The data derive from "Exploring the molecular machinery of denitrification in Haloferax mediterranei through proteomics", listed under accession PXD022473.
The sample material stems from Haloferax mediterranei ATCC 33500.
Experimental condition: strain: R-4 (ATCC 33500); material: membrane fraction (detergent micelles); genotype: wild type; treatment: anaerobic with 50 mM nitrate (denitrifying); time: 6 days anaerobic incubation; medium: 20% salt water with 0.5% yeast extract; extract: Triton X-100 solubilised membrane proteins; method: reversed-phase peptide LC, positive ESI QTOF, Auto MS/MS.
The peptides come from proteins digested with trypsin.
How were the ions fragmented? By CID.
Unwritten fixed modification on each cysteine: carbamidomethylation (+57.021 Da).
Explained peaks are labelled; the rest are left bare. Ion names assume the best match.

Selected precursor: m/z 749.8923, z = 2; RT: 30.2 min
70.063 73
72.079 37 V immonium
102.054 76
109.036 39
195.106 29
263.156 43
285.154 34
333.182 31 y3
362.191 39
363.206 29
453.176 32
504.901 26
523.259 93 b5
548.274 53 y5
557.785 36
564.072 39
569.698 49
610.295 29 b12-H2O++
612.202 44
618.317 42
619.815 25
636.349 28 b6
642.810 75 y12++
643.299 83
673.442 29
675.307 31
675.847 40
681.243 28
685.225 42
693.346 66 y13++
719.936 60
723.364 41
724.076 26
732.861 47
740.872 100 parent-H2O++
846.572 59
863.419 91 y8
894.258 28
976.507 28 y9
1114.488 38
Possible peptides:
1) LTGNHITDVTNASR (confidence 0.90)
Mods: none
Molecular formula: C61H103N21O23
Mass error: +11.0 ppm
Matched intensity: 34%
Bond coverage: 6 of 13
Organism: Haloferax mediterranei
Precursor neutral mass: 1497.770 Da
Stretches of unproven order: G3-H5, T7-V9, T10-N11, A12-R14